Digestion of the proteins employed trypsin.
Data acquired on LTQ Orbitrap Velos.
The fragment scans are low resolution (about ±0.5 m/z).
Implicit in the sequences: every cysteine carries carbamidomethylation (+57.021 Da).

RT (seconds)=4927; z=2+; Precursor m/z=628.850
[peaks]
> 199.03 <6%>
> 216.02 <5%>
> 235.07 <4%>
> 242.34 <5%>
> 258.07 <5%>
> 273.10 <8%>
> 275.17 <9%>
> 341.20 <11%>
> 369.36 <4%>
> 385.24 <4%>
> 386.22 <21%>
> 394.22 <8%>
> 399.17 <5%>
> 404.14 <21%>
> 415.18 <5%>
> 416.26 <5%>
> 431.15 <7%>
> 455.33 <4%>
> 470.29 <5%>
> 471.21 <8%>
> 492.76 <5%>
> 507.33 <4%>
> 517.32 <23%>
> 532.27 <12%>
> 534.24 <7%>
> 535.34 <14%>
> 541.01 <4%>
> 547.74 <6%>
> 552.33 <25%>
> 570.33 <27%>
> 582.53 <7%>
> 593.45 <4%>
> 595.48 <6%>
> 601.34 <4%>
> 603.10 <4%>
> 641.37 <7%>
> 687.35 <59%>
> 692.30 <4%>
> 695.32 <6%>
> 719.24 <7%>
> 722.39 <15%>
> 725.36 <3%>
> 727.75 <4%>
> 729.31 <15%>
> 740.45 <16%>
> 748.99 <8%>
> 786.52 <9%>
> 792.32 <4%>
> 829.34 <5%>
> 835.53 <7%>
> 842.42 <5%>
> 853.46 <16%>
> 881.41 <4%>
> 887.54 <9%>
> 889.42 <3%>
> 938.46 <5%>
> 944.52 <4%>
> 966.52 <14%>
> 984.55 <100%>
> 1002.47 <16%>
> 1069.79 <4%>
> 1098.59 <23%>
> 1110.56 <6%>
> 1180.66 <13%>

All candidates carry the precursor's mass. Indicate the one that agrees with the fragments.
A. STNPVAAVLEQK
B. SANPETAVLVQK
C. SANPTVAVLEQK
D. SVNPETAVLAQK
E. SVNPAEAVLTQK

C fits best.

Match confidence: 99%
Fragment annotation:
y2	275.17
y3	404.14
y4	517.32
y6	687.35
y7	786.52
y7++	394.22
y8	887.54
y9	984.55
y9++	492.76
y10	1098.59
b3	273.10
b5	471.21
b6	570.33
b7	641.37
b8	740.45
b9	853.46
b11	1110.56
y2-NH3	258.07
y3-H2O	386.22
y9-H2O	966.52
b6-H2O	552.33
b8-H2O	722.39
b9-H2O	835.53